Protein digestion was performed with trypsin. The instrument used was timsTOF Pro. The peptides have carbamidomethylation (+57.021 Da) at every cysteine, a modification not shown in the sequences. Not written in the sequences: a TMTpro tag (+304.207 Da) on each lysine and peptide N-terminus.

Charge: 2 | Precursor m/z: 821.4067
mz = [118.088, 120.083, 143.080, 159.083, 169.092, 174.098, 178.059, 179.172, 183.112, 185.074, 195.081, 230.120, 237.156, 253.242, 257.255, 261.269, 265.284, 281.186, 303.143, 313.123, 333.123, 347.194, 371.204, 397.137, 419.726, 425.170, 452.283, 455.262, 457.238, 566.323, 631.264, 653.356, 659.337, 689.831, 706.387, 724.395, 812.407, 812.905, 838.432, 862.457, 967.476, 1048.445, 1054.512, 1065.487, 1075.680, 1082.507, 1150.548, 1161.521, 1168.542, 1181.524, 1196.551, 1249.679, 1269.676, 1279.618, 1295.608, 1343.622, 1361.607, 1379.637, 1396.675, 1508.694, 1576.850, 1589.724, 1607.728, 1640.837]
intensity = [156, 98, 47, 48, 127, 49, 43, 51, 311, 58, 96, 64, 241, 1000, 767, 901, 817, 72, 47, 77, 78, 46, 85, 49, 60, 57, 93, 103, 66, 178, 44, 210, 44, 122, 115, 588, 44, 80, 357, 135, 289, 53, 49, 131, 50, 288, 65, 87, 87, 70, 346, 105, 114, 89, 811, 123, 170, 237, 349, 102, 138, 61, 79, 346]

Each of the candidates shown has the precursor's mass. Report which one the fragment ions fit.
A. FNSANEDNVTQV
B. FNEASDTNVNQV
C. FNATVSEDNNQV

Choice A, FNSANEDNVTQV.

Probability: 99%
Matched peaks:
- y1, 118.09
- imm F, 120.08
- y3, 347.19
- b1, 452.28
- b2, 566.32
- b3, 653.36
- b4-H2O, 706.39
- b4, 724.40
- precursor-H2O++, 812.41
- precursor-NH3++, 812.91
- b5, 838.43
- b6, 967.48
- a7, 1054.51
- b7-NH3, 1065.49
- b7, 1082.51
- b8, 1196.55
- b9, 1295.61
- b10-NH3, 1379.64
- b10, 1396.68